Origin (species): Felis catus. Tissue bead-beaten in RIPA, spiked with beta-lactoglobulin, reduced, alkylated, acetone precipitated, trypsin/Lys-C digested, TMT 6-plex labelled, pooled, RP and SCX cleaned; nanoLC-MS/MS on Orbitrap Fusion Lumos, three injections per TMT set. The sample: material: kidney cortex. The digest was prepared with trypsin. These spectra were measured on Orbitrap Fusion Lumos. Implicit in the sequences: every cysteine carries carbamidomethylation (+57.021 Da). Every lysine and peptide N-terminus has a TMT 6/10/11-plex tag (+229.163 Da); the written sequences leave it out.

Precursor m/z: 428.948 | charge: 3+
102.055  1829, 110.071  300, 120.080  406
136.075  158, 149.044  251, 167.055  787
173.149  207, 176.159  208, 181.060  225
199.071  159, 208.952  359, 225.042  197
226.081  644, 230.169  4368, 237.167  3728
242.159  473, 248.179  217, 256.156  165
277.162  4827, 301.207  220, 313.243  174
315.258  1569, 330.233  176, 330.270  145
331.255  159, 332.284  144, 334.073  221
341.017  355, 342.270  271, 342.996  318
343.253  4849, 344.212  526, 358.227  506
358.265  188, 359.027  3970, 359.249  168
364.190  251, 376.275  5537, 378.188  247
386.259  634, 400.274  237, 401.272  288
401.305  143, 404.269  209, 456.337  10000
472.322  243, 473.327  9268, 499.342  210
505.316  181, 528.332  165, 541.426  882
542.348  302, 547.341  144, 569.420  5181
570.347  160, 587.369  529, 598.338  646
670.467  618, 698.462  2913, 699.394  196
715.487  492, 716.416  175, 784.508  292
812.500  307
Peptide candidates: {"LLLENPK": "low", "ILIENPK": "low"}
The sequence fits with Ile and with Leu.
Observed mass: 1283.822 Da
Fragment assignments for the leading candidate: {"immonium E": 102.06, "intact tag": 230.17, "y2^2+": 237.17, "a1": 315.26, "b1": 343.25, "y1-18": 358.27, "y1-17": 359.25, "y1": 376.28, "b2": 456.34, "y2": 473.33, "a3": 541.43, "b3": 569.42, "y3-17": 570.35, "y3": 587.37, "a4": 670.47, "b4": 698.46, "y4": 716.42, "a5": 784.51, "b5": 812.50}